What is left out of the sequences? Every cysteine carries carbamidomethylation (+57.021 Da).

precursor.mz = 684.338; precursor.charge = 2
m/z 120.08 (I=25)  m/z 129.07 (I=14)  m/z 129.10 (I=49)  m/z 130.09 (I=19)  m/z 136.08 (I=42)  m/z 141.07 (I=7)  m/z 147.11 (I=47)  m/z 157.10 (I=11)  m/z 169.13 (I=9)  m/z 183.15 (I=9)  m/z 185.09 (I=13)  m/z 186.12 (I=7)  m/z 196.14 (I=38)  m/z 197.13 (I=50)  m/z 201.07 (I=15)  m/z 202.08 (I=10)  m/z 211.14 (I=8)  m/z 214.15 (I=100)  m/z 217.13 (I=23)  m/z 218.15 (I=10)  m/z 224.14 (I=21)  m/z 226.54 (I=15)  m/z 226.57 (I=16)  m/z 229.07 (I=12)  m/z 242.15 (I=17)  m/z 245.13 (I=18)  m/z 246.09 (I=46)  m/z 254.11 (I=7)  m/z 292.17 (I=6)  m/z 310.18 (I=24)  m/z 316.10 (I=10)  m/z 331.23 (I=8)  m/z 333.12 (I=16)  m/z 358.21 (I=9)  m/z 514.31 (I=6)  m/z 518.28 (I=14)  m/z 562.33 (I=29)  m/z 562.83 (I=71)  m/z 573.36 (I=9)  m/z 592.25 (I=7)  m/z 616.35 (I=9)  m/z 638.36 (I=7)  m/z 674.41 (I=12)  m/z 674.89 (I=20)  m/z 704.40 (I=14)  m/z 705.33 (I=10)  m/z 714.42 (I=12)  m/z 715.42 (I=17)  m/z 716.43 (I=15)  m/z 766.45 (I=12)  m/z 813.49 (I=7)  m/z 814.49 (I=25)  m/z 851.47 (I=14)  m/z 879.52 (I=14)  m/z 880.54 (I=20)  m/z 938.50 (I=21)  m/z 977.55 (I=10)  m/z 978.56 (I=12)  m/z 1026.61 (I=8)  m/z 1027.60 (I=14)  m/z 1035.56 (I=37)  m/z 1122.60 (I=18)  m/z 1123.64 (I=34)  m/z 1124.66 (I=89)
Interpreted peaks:
147.11	y1 +K
218.15	y2 +A
331.23	y3 +L
573.36	y5 +EL
704.40	y6 +M
851.47	y7 +F
938.50	y8 +S
1035.56	y9 +P
518.28	y9 2+
1122.60	y10 +S
246.09	b2 +MN
333.12	b3 +S
129.10	y1-H2O
130.09	y1-NH3
229.07	b2-NH3
316.10	b3-NH3
592.25	int(PSFME)
705.33	int(PSFMEL)
120.08	F immonium
First choice: MNSPSFMELLAK [very high]
Modified residues: none
Elemental formula: C60H98N14O18S2
Explained intensity: 29%
Cleavages seen: 9 of 11
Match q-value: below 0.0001
From protein: 3-keto-5-aminohexanoate cleavage protein (Ferpe_0539, H9UAY4)
Taxon: Fervidobacterium pennivorans
Measured neutral mass: 1366.661 Da
Termini: one end was not made by the enzyme
Order taken from the database: M1-N2, E8-L9

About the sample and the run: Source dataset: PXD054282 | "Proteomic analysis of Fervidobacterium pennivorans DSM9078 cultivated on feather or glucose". The biological material was derived from Fervidobacterium pennivorans DSM 9078. Sample conditions: strain: DSM 9078; genome: CP003260. The sample was digested using trypsin. Instrument used: Orbitrap Exploris 480.